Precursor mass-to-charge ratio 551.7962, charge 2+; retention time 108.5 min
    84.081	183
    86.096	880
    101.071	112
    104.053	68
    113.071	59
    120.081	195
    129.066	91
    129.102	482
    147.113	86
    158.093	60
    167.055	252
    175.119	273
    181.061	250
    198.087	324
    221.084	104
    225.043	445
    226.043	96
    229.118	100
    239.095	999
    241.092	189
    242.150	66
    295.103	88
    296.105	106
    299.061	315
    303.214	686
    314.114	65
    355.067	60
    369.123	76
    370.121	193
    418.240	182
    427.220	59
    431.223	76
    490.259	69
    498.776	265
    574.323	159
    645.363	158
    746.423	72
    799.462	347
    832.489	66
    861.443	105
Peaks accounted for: y1 +R = 175.119, y2 +K = 303.214, y3 +N[Deamidated] = 418.240, y5 +GV = 574.323, y6 +A = 645.363, y7 +T = 746.423, y8 +D = 861.443, y8²⁺ = 431.223, b2 +GA = 129.066, b3 +L = 242.150, y1-NH3 = 158.093, a2 = 101.071, immonium K-NH3 = 84.081, immonium L/I = 86.096
Assignment: GALDTAGVN[Deamidated]KR 99%
PTMs: deamidation on N9
Molecular formula: C45H79N15O17
Calculated monoisotopic mass: 1101.5778 Da
Mass error: +0.0 ppm
Intensity explained: 37%
Backbone bonds with an ion: 8 of 10
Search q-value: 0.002
Protein: Small ribosomal subunit protein uS12 (rpsL, P0A0X4)
Location: 100-110
Protein's organism: Helicobacter pylori

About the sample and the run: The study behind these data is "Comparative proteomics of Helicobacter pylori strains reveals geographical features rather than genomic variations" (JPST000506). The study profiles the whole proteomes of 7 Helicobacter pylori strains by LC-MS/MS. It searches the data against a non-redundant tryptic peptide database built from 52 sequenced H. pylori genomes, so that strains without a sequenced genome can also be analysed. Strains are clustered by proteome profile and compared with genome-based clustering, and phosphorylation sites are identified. Bacterial cell lysates digested with trypsin, with phosphopeptide analysis; LC-MS/MS on Q Exactive and TripleTOF 5600 instruments. The sample: organism: Helicobacter pylori. The proteins had been digested by trypsin.